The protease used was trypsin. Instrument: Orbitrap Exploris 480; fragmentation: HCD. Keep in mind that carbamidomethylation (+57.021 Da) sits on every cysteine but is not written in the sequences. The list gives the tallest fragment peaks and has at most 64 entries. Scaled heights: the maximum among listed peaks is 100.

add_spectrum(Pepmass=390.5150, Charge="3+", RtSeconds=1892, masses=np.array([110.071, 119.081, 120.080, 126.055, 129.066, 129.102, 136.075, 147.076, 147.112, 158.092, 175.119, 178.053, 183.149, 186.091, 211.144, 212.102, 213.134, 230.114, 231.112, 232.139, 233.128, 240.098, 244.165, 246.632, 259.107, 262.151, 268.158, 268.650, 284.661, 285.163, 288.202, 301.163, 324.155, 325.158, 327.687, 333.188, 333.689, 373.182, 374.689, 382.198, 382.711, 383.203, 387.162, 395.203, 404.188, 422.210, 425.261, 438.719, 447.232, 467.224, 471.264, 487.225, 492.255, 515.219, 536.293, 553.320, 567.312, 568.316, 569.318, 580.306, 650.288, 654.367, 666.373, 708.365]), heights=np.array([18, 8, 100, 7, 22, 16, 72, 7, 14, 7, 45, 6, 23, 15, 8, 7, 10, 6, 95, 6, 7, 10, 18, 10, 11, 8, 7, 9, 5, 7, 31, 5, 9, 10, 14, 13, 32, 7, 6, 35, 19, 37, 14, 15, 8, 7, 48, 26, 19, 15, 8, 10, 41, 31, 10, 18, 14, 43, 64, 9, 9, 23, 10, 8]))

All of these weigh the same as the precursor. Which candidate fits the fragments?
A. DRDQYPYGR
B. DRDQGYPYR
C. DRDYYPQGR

(A)
Looking at matched b and y ions, we get 7 for A, 3 for B and 3 for C.

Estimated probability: 0.99
Fragment annotation: 136.075 is imm. Y, 175.119 is y1, 492.255 is y4, 515.219 is b4, 395.203 is y3, 387.162 is b3, 246.632 is y4^2, 487.225 is a4, 158.092 is y1-17, 232.139 is y2